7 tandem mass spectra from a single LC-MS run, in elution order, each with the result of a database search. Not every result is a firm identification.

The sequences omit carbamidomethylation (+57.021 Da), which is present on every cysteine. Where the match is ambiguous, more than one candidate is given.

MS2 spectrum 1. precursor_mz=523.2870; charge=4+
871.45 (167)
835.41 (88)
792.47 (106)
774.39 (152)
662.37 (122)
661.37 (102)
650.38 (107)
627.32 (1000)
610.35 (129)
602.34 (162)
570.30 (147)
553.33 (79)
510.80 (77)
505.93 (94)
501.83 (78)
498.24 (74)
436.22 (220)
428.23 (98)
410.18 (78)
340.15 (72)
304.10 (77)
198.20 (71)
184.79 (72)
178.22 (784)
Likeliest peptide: KAHLGTALK(gg)ANPFGGASHAK (prob. 0.85) or K(gg)AHLGTALKANPFGGASHAK (prob. 0.05)
Localization is not certain.
Bond coverage: 6 of 19
Protein match: Small ribosomal subunit protein uS12 (RPS23, P62266)
Species: Homo sapiens
Measured neutral mass: 2089.119 Da
Order taken from the database: K1-L8, K9-A10, G15-K20
Annotation for the leading candidate: int. K(gg)AN = 428.23, y9++ = 436.22, b10++ = 553.33, y6 = 570.30, b11++ = 610.35, y7 = 627.32, b7-H2O = 661.37, b7-NH3 = 662.37, y8 = 774.39, b8 = 792.47, y9 = 871.45

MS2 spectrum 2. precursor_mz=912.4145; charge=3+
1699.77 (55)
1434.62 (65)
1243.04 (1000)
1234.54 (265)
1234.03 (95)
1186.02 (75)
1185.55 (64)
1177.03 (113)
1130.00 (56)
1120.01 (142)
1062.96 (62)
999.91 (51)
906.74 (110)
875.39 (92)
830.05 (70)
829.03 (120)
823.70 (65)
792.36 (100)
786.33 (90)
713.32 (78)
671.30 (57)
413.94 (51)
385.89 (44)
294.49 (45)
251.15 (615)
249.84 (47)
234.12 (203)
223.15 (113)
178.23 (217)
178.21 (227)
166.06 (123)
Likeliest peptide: LHPESK(gg)DDKHGSYEDAVHSGALND (prob. 0.55) or LHPESKDDK(gg)HGSYEDAVHSGALND (prob. 0.35)
Localization is not certain.
Protein match: T-complex protein 1 subunit alpha (TCP1, P17987)
Species: Homo sapiens
Measured neutral mass: 2734.222 Da
Annotation for the leading candidate: a2 = 223.15, b2 = 251.15, b11-NH3++ = 671.30, y7 = 713.32, y15++ = 786.33, y22+++ = 829.03, parent-NH3+++ = 906.74, y20++ = 1130.00, y21-NH3++ = 1186.02, y22-H2O++ = 1234.03, y22-NH3++ = 1234.54, y22++ = 1243.04, y14 = 1434.62, y16 = 1699.77

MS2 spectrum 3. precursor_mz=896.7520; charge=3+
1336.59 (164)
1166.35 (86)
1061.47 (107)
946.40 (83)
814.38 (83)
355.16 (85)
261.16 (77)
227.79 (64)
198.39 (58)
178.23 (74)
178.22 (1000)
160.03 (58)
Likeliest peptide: VNDNK(gg)EPEQIAFQDEDEAQLNK (prob. 0.60)
Measured neutral mass: 2687.234 Da
Annotation: y2 = 261.16, int. PEQ = 355.16, b6 = 814.38, y9 = 1061.47, y11 = 1336.59

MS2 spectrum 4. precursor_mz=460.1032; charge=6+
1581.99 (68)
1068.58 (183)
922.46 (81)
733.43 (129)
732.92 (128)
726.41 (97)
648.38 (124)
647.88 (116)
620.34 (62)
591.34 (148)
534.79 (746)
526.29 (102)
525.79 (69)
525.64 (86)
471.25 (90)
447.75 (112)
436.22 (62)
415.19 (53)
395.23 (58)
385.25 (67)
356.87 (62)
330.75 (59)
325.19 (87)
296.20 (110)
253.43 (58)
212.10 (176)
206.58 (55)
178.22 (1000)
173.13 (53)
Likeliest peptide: VTIAQGGVLPNIQAVLLPK(gg)KTESHK (prob. 0.50) or VTIAQGGVLPNIQAVLLPKK(gg)TESHK (prob. 0.35)
Localization is not certain.
Measured neutral mass: 2754.576 Da
Annotation for the leading candidate: a2 = 173.13, int. PN = 212.10, b3-H2O = 296.20, int. LPN = 325.19, y8+++ = 356.87, b4 = 385.25, y8-H2O++ = 525.79, y8++ = 534.79, y9++ = 591.34, y10++ = 647.88, y10++ iso1 = 648.38, b8 = 726.41, y12++ = 732.92, y8 = 1068.58

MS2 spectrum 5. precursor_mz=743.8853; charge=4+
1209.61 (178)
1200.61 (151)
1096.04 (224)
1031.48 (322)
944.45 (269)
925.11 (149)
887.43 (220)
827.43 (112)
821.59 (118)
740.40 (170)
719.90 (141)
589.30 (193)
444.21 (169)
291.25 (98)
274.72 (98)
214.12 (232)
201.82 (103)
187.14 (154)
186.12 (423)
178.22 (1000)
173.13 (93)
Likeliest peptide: NVTLQNIIDRFQK(gg)ASVSGPNSPSETR (prob. 0.60)
Measured neutral mass: 2971.512 Da
Annotation: a2 = 186.12, b2 = 214.12, y8++ = 444.21, y5 = 589.30, y8 = 887.43, y9 = 944.45, y10 = 1031.48, y21-NH3++ = 1200.61

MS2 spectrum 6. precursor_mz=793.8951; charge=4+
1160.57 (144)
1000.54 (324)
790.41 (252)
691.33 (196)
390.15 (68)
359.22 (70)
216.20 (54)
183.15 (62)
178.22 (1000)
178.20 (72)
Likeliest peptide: GSIVLK(gg)YEPDSANPDALQCPIVLCGWR (prob. 0.60)
Measured neutral mass: 3171.551 Da
Annotation: y5 = 691.33, y6 = 790.41, y8 = 1000.54, y9 = 1160.57

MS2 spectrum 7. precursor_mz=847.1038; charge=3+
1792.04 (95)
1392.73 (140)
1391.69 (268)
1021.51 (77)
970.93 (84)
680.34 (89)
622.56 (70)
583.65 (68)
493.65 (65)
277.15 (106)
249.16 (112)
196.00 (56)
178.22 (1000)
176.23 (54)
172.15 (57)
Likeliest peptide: YLVSLGCIK(gg)PLCDLLTVMDSK (prob. 0.60)
Measured neutral mass: 2538.290 Da
Annotation: a2 = 249.16, b2 = 277.15, y6 = 680.34, y9 = 1021.51, y12 = 1391.69

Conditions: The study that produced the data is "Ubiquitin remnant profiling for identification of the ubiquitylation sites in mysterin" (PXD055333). Source organism: Homo sapiens. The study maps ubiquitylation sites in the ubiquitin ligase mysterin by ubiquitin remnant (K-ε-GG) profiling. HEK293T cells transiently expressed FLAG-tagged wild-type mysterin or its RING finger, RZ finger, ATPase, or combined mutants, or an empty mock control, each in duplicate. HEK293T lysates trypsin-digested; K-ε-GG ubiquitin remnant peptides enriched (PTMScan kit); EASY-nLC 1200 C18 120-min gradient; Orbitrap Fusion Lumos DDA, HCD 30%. Experimental condition: strain: HEK293T; material: cells; extract: K-ε-GG ubiquitin remnant peptide enrichment. Proteins were cut into peptides with trypsin. Instrument: Orbitrap Fusion Lumos (fragmentation by HCD).